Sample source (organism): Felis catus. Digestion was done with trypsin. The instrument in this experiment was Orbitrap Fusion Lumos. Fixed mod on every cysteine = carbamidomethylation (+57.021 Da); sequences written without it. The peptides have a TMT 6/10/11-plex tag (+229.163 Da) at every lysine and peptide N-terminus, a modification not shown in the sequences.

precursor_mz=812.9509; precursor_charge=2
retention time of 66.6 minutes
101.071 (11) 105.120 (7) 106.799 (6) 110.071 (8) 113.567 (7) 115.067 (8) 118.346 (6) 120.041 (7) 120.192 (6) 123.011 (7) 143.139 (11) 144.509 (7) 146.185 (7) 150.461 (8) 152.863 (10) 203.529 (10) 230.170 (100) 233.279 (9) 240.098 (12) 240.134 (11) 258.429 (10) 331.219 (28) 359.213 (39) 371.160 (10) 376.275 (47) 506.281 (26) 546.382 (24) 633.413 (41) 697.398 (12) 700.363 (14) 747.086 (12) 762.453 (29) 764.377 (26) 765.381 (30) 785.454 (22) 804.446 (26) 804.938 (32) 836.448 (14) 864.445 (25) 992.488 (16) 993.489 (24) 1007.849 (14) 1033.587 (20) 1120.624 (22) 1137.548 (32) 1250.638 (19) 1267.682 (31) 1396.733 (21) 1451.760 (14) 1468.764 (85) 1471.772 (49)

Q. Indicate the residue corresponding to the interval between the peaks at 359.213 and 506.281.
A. Gap 147.068: phenylalanine (F), residue mass 147.068.

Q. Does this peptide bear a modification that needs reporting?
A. None.

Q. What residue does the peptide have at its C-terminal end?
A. It is lysine (K).

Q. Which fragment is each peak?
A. 376.275 y1, 546.382 y3, 633.413 y4, 762.453 y5, 359.213 b1, 506.281 b2, 764.377 b5, 992.488 b7, 331.219 a1, 230.170 whole tag

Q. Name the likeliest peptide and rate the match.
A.
#1 EFSGNVESGLK 0.99

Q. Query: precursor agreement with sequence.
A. Using the theoretical m/z of 812.9510, one obtains an error of -0.1 ppm.

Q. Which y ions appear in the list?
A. y1, y3, y4 and y5.

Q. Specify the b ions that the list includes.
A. b1, b2, b5 and b7.